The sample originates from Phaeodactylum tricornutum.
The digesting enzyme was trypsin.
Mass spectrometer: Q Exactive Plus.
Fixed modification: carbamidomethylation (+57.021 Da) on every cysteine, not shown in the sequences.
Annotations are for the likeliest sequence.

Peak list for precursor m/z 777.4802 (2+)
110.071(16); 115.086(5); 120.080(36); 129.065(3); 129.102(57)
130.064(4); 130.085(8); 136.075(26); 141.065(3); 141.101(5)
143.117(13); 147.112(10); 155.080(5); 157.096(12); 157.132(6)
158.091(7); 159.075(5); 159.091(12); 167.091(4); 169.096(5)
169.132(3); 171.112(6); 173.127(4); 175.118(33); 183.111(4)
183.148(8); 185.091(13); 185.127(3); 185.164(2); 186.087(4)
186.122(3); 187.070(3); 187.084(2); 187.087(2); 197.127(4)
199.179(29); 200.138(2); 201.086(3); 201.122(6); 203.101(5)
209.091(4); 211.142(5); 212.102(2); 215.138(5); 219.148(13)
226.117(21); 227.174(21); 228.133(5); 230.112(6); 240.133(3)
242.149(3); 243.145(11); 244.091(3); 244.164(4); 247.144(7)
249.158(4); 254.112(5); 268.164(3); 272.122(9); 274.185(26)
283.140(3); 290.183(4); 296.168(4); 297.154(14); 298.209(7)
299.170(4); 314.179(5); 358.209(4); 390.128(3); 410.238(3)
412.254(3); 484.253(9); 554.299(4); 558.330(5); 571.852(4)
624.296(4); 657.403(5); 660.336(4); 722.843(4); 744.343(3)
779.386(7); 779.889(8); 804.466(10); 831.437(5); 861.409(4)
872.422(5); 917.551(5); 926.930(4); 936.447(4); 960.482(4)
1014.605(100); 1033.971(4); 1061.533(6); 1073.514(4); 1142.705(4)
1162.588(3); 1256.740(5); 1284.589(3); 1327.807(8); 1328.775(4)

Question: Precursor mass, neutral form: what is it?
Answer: First m/z − 1.00728, then × 2: 1552.946 Da.

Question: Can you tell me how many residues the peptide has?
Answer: 14 amino acid residues.

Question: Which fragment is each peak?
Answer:
| m/z | ion |
|---|---|
| 120.080 | F immonium |
| 158.091 | y1-17 |
| 175.118 | y1 |
| 199.179 | a2 |
| 227.174 | b2 |
| 298.209 | b3 |
| 299.170 | int(IAN) |
| 314.179 | int(ANK) |
| 358.209 | int(PIF) |
| 412.254 | b4 |
| 558.330 | y5 |
| 571.852 | y10(2+) |
| 657.403 | y6 |
| 804.466 | y7 |
| 917.551 | y8 |
| 1014.605 | y9 |
| 1142.705 | y10 |
| 1256.740 | y11 |

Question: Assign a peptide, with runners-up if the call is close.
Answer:
1. LIANKPIFVALAQR, 0.99

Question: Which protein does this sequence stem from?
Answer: Polyadenylate-binding protein (PHATRDRAFT_23959, B7GDQ3), residues 392 to 405.

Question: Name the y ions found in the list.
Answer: y1, y5, y6, y7, y8, y9, y10 and y11.

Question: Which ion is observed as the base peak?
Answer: The m/z 1014.605 peak is y9, meaning the last 9 residues (PIFVALAQR), charge 1+.